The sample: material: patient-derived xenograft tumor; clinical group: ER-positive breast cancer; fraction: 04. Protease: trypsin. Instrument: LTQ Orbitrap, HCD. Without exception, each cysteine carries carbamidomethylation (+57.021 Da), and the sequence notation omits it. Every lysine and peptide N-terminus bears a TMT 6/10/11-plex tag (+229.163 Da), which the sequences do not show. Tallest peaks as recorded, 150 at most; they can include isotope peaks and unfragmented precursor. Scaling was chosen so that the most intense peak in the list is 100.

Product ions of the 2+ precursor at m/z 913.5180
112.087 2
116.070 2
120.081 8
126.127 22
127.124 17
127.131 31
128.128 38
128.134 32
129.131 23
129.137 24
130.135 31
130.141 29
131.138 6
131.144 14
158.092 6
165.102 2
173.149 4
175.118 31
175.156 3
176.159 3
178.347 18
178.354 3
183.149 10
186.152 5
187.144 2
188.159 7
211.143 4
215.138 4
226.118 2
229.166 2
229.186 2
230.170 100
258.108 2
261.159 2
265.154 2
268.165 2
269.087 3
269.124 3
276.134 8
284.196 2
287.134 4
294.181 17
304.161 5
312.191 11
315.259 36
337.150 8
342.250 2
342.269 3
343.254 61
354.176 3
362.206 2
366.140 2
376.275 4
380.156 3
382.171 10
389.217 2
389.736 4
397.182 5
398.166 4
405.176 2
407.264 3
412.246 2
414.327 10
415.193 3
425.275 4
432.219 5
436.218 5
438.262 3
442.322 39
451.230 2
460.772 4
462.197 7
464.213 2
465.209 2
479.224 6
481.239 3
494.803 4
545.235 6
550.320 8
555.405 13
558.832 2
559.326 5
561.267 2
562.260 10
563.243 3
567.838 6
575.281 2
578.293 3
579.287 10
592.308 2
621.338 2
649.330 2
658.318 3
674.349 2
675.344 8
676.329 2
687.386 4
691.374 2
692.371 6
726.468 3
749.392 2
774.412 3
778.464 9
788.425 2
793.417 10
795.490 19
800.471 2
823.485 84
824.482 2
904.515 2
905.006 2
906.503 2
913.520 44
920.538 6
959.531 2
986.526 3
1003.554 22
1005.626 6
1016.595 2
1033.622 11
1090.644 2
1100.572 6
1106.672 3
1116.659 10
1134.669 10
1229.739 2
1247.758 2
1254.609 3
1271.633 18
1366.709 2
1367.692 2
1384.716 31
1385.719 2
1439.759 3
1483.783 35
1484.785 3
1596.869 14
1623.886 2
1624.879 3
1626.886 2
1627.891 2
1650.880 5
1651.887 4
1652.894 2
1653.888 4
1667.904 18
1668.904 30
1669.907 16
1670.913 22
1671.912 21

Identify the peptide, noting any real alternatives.
#1 LVINGN(-nh3)PITIFQER - 0.85
#2 another sequence or form - 0.15

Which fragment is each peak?
  230.17 whole tag
  823.49 b6
  343.25 b1
  913.52 precursor^2
  442.32 b2
  128.13 reporter ion
  315.26 a1
  1483.78 y13
  128.13 reporter ion
  130.14 reporter ion
  175.12 y1
  127.13 reporter ion
  1384.72 y12
  130.14 reporter ion
  129.14 reporter ion
  129.13 reporter ion
  1003.55 y8
  126.13 reporter ion
  795.49 a6
  1271.63 y11
  127.12 reporter ion
  294.18 internal PIT-H2O
  131.14 reporter ion
  555.41 b3
  312.19 internal PIT
  1033.62 b8
  382.17 internal INGN(-nh3)
  183.15 internal PI-CO
  1134.67 b9
  414.33 a2
  1116.66 b9-H2O
  562.26 y4-NH3
  793.42 y6
  579.29 y4
  276.13 internal FQ
  675.34 y5-NH3
  120.08 imm. F
  158.09 y1-NH3
  692.37 y5
  1005.63 a8
  1100.57 y9
  131.14 reporter ion
  920.54 b7
  432.22 y3
  304.16 y2
  215.14 internal IT
  211.14 internal PI
  287.13 y2-NH3
  425.28 internal PITI
  1254.61 y11-NH3
  1106.67 a9
  1484.79 y13 isotope
  269.09 internal NGN(-nh3)
  415.19 y3-NH3
  986.53 y8-NH3
  726.47 b5
  187.14 internal IT-CO
  1385.72 y12 isotope
  405.18 internal FQE
  824.48 b6 isotope
  905.01 precursor-NH3^2
  258.11 internal QE
  362.21 internal TIF
  112.09 imm. R-NH3
  366.14 internal NGN(-nh3)P
  389.22 internal IFQ
  1229.74 b10-H2O
  1367.69 y12-NH3
  1016.60 b8-NH3
  904.52 precursor-H2O^2
  1366.71 y12-H2O
  906.50 y7
  261.16 internal IF
  1247.76 b10

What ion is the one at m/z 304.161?
The peak at m/z 304.161 is the ion y2, which here means the last 2 residues (ER), charge 1+.